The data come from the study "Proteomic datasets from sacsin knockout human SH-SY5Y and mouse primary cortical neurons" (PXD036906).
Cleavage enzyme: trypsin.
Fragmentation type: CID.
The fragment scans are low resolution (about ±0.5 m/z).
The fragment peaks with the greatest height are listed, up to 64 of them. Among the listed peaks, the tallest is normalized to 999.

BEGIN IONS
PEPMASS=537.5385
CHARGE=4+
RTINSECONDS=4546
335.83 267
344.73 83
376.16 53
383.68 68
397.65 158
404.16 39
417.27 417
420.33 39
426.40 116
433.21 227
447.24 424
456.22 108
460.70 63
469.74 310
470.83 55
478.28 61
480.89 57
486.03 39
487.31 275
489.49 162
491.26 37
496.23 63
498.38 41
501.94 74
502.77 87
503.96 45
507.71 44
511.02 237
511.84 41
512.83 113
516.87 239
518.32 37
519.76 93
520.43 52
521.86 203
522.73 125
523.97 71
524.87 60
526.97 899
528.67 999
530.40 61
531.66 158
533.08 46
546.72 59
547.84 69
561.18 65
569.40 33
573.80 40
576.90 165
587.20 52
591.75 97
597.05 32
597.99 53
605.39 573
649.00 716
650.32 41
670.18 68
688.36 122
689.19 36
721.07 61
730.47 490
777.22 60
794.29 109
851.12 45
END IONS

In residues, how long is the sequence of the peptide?
The peptide has 15 residues.

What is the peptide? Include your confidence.
[TMT6plex]-AGQTTYSGVVDC[Carbamidomethyl]FRK[TMT6plex]
Assignment confidence: 99%

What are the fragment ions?
y9(2+) 649.00 | y8(2+) 605.39 | y10(2+) 730.47 | b7(2+) 469.74 | y10(3+) 487.31 | y9(3+) 433.21 | y7(2+) 576.90 | b8-18(2+) 489.49 | b5 688.36 | y1 376.16 | b4 587.20 | b5 iso1 689.19

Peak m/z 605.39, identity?
The peak at m/z 605.39 belongs to y8(2+), i.e. the last 8 residues (GVVDCFRK), charge 2+.

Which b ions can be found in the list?
b4, b5 and b7.

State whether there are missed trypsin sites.
After R14; 1 in total.